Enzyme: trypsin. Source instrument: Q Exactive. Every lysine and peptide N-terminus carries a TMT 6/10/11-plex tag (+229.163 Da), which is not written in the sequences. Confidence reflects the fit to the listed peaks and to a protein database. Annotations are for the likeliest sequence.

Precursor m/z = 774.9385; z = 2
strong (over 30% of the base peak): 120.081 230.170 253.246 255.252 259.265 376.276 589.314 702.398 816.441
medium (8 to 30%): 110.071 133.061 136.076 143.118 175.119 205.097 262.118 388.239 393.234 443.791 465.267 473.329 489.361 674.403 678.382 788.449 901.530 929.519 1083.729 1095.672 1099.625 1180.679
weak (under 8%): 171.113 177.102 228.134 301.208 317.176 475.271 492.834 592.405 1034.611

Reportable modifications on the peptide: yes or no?
No, there is none to report.

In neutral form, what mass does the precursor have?
1547.862 Da, from (m/z − 1.00728) × 2.

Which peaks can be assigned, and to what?
- immonium F, 120.08
- y1, 133.06
- y2-H2O, 228.13
- intact tag, 230.17
- internal-GFG, 262.12
- b1, 301.21
- b2, 388.24
- b3, 475.27
- b4, 589.31
- a5, 674.40
- b5, 702.40
- a6, 788.45
- b6, 816.44
- a7, 901.53
- b7, 929.52
- b9, 1099.63

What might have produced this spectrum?
ASSNLNLLGFGIN (99%)

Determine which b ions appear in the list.
b1, b2, b3, b4, b5, b6, b7 and b9.

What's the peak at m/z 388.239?
The peak at m/z 388.239 is b2: the first 2 residues (AS), charge 1+.

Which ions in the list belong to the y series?
y1.

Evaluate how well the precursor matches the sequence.
The error is +7.4 ppm, given a calculated m/z of 774.9328.